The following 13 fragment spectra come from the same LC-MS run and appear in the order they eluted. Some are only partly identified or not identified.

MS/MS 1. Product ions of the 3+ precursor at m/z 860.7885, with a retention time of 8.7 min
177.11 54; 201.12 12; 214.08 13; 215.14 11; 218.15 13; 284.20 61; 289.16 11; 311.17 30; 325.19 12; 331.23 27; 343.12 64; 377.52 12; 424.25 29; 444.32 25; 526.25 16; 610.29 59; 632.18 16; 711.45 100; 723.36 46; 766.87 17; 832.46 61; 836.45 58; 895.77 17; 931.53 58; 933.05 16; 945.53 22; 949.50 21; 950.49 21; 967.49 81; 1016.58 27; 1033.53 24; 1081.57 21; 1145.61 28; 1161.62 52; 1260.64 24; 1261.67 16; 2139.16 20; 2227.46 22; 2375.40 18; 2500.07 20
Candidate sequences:
1. NPVLPINAETLSADEALEC[+57.0215]VLLAK (prob. 90%)
Modifications: carbamidomethylation on C19
Molecular formula: C113H190N28O38S
Species: Helicobacter pylori
Measured neutral mass: 2579.344 Da
Annotated peaks:
  218.15 y2
  331.23 y3
  444.32 y4
  832.46 y7
  945.53 y8
  1016.58 y9
  1145.61 y10
  1260.64 y11
  311.17 b3
  424.25 b4
  201.12 y2-NH3

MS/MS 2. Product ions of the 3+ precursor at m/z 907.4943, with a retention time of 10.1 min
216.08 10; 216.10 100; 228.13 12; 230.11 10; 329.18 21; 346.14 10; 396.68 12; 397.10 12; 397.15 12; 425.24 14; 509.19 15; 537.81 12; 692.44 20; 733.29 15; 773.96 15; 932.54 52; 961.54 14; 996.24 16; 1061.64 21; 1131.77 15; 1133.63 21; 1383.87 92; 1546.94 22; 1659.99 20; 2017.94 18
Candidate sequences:
1. TNLESDC[+57.0215]QLLYPLLKPLFLSDLK (prob. 90%)
Modifications: carbamidomethylation on C7
Molecular formula: C125H202N28O37S
Measured neutral mass: 2719.461 Da
Annotated peaks:
  932.54 y8
  1383.87 y12
  692.44 y12 2+
  1546.94 y13
  773.96 y13 2+
  1659.99 y14
  216.10 b2
  329.18 b3
  228.13 internal NL

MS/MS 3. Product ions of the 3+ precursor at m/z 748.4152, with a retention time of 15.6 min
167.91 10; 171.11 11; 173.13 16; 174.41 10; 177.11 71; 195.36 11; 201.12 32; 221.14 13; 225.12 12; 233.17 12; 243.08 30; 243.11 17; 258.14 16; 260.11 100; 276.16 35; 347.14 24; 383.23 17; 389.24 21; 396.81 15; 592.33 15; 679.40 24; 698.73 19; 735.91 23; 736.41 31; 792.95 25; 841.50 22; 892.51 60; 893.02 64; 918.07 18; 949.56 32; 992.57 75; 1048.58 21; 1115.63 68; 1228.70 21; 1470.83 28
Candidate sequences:
1. MQSLSLLNQLGAKIDELIEK (prob. 90%)
Modifications: none
Molecular formula: C98H171N25O32S
Measured neutral mass: 2242.224 Da
Annotated peaks:
  276.16 y2
  389.24 y3
  1115.63 y10
  1228.70 y11
  1470.83 y13
  735.91 y13 2+
  892.51 y16 2+
  992.57 y18 2+
  260.11 b2
  347.14 b3
  258.14 y2-H2O
  243.08 b2-NH3
  171.11 internal LG
  173.13 internal SL-CO
  201.12 internal SL
  243.11 internal NQ
  736.41 y13 2+ 13C

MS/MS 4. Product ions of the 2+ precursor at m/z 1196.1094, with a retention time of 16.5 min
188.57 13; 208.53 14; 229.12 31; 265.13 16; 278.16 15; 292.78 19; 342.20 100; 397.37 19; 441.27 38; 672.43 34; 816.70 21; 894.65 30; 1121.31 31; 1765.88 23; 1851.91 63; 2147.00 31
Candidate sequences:
1. VELVVFERIGY[+79.9663]EEIQFKGR (prob. 60%)
Measured neutral mass: 2390.204 Da
Annotated peaks:
  1851.91 y14
  229.12 b2
  342.20 b3
  441.27 b4

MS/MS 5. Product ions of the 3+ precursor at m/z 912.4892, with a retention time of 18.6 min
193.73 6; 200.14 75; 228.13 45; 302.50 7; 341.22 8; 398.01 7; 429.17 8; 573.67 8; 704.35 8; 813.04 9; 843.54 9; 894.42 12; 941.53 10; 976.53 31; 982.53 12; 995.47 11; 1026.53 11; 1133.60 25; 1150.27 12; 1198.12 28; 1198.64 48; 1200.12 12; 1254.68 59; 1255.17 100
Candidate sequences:
1. QVLNALNTLSKHPIWQSNQESVTK (prob. 50%)
Measured neutral mass: 2734.446 Da
Annotated peaks:
  1198.12 y21 2+
  1254.68 y22 2+
  228.13 b2
  341.22 b3
  200.14 a2

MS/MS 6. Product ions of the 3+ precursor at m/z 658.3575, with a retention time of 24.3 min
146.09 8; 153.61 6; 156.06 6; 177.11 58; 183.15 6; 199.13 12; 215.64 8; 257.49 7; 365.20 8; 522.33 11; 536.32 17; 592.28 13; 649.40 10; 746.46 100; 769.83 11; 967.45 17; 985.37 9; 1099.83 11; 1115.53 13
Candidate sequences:
1. KGENYFLDFIPIIFTR (prob. 90%)
Modifications: none
Molecular formula: C96H141N21O24
Species: Helicobacter pylori
Measured neutral mass: 1972.051 Da
Annotated peaks:
  536.32 y4
  649.40 y5
  746.46 y6
  592.28 b5
  967.45 b8

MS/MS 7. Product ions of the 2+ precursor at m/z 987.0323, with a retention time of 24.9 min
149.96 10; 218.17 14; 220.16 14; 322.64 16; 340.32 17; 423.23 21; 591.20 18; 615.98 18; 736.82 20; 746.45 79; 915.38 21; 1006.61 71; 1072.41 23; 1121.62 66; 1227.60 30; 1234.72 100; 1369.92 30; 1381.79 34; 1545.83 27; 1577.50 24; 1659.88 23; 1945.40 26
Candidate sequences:
1. KGENYFLDFIPIIFTR (prob. 90%)
Modifications: none
Molecular formula: C96H141N21O24
Species: Helicobacter pylori
Measured neutral mass: 1972.050 Da
Annotated peaks:
  423.23 y3
  746.45 y6
  1006.61 y8
  1121.62 y9
  1234.72 y10
  1381.79 y11
  1227.60 b10

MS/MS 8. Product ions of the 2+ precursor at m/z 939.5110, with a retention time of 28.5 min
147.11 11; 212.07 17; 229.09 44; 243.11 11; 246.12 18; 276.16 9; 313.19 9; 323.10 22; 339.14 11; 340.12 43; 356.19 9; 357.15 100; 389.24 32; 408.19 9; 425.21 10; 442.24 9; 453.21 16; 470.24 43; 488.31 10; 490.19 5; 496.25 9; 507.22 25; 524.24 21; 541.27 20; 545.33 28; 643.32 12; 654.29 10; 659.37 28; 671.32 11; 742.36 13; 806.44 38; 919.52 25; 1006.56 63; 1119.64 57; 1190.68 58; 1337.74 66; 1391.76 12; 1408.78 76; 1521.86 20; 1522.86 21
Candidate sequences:
1. NNQLAFALSLFNGVLEK (prob. 99%)
Modifications: none
Molecular formula: C86H136N22O25
Species: Helicobacter pylori
Measured neutral mass: 1877.007 Da
Annotated peaks:
  147.11 y1
  276.16 y2
  389.24 y3
  488.31 y4
  545.33 y5
  659.37 y6
  806.44 y7
  919.52 y8
  1006.56 y9
  1119.64 y10
  1190.68 y11
  1337.74 y12
  1408.78 y13
  1521.86 y14
  229.09 b2
  357.15 b3
  470.24 b4
  541.27 b5
  1391.76 y13-NH3
  212.07 b2-NH3
  339.14 b3-H2O
  340.12 b3-NH3
  453.21 b4-NH3
  524.24 b5-NH3
  742.36 b7-NH3
  442.24 a4
  243.11 internal NQ
  313.19 internal QLA
  356.19 internal NQL
  1522.86 y14 13C

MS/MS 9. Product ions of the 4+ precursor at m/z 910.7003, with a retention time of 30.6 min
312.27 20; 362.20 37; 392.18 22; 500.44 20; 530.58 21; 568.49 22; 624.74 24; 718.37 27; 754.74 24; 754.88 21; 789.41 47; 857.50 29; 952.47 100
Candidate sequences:
1. IYDPSAGTGTLLMALAHQIGTDSC[+57.0215]TLYAQDISQK (prob. 60%)
Measured neutral mass: 3638.772 Da
Annotated peaks:
  362.20 y3
  718.37 y6
  789.41 y7
  952.47 y8
  392.18 b3

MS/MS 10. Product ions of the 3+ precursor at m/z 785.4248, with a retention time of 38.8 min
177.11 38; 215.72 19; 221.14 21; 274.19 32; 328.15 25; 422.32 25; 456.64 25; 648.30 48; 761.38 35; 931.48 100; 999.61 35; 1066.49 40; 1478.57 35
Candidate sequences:
1. LGSAILVNEANELVGILSDGDVR (prob. 60%)
Measured neutral mass: 2353.253 Da
Annotated peaks:
  274.19 y2
  648.30 y6
  761.38 y7
  931.48 y9

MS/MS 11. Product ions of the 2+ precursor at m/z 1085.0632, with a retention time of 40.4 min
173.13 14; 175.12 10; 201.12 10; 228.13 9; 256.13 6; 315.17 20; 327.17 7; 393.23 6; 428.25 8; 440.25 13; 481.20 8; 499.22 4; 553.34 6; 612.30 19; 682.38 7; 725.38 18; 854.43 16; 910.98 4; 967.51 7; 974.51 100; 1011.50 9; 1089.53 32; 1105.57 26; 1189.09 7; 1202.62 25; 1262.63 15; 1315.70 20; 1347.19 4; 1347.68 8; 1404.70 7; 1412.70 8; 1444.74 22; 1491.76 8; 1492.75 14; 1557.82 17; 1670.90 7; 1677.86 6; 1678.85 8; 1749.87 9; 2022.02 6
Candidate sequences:
1. GDPASALLEILDPEQNIAFR (prob. 90%)
Modifications: none
Molecular formula: C96H153N25O32
Species: Helicobacter pylori
Measured neutral mass: 2168.112 Da
Annotated peaks:
  175.12 y1
  393.23 y3
  974.51 y8
  1089.53 y9
  1202.62 y10
  1315.70 y11
  1444.74 y12
  1557.82 y13
  1670.90 y14
  499.22 b6
  612.30 b7
  725.38 b8
  854.43 b9
  967.51 b10
  481.20 b6-H2O
  228.13 internal NI
  256.13 internal PAS
  327.17 internal PASA
  440.25 internal PASAL
  553.34 internal PASALL
Probable second peptide in the scan: SLNLEGIFNQLSNAAWSGNKPYELEWLR [z=3] - b2 201.12, b3 315.17, b4 428.25, y8 1105.57, y12 1491.76

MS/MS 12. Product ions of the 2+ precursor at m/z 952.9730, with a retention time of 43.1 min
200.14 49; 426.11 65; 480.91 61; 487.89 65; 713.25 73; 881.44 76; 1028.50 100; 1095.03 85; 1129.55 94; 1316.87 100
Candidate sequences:
1. AKYDANITFVSQAAYDK (prob. 90%)
Modifications: none
Molecular formula: C86H129N21O28
Species: Helicobacter pylori
Measured neutral mass: 1903.931 Da
Annotated peaks:
  881.44 y8
  1028.50 y9
  1129.55 y10
  200.14 b2

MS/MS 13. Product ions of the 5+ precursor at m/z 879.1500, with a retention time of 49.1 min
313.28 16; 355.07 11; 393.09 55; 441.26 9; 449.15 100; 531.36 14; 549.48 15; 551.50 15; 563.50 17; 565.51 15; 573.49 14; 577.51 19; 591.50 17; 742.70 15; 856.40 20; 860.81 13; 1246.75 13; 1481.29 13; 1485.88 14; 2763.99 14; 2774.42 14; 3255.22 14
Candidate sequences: none found
Measured neutral mass: 4390.714 Da

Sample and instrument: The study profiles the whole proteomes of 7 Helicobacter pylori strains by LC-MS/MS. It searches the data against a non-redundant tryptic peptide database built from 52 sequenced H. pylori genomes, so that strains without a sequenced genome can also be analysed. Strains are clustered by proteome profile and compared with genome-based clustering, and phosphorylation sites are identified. The protein sample was treated with trypsin for digestion.